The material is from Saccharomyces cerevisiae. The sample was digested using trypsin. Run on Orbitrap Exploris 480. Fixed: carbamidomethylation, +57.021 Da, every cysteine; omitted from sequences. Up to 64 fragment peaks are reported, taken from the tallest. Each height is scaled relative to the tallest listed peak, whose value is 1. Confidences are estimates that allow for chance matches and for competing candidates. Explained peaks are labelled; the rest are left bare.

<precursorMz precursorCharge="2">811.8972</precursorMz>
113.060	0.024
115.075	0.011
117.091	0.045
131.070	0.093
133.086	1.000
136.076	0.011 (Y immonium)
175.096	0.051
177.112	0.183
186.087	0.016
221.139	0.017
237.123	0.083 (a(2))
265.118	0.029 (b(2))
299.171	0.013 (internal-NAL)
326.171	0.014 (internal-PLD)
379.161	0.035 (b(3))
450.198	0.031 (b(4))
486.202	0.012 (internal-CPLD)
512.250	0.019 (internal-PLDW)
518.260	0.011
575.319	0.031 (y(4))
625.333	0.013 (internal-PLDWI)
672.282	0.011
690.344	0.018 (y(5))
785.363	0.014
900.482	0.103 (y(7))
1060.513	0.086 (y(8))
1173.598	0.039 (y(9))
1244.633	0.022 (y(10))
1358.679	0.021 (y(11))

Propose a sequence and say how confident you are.
  TYNALCPLDWIEK, 0.99

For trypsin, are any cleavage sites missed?
None present.

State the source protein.
Cytochrome c oxidase subunit 12, mitochondrial (COX12, Q01519), residues 54 to 66.

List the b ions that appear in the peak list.
b2, b3 and b4.